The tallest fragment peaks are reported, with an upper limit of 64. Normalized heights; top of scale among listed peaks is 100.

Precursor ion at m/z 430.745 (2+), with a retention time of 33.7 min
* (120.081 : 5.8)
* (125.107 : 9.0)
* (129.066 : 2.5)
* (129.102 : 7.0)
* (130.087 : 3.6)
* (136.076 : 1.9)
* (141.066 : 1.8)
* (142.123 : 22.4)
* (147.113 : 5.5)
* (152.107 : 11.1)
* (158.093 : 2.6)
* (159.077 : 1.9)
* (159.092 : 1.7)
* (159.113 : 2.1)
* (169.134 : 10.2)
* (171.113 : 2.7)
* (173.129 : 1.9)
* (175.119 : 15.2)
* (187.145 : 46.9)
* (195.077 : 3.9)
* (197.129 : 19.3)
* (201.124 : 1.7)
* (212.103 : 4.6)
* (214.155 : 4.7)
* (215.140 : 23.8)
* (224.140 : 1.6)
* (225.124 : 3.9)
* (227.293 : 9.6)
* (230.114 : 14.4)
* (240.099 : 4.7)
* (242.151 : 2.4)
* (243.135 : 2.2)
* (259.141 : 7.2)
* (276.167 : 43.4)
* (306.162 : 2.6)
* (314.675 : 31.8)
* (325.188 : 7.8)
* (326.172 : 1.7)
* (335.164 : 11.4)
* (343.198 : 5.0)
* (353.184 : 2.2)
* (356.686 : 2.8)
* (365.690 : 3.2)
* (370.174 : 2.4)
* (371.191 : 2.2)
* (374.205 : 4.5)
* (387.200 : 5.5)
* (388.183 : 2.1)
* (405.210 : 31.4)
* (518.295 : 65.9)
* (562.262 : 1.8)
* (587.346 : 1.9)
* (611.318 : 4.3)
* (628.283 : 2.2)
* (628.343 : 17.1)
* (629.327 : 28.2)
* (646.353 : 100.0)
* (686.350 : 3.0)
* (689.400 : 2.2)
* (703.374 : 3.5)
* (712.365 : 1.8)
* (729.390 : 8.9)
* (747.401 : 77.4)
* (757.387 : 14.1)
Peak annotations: y1-NH3 (158.093), y1 (175.119), a2 (187.145), b2-H2O (197.129), internal TQ-H2O (212.103), internal QL-CO (214.155), b2 (215.140), internal LE-H2O (225.124), internal TQ (230.114), internal QL (242.151), internal LE (243.135), y2-NH3 (259.141), y2 (276.167), y5-H2O^2 (314.675), b3-H2O (325.188), b3-NH3 (326.172), b3 (343.198), internal QLE-H2O (353.184), y6-NH3^2 (365.690), internal QLE (371.191), y6^2 (374.205), y3-H2O (387.200), y3-NH3 (388.183), y3 (405.210), y4 (518.295), y5-H2O (628.343), y5-NH3 (629.327), y5 (646.353), y6-H2O (729.390), y6 (747.401)
Putative IDs:
- LTQLETR: 0.99
Modifications: none | Molecular formula: C36H65N11O13 | Explained intensity: 78% | Bond coverage: 6 of 6 | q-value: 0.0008 | Precursor neutral mass: 859.475 Da | Residues the ladder does not order: none

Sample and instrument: Species: Arabidopsis thaliana. Experimental condition: strain: Col-0; material: seedlings, 7-day-old; extract: streptavidin pull-down of biotinylated proteins, on-bead trypsin digest. The proteins underwent trypsin digestion. Fragment spectra were generated by HCD and measured on Orbitrap Exploris 480.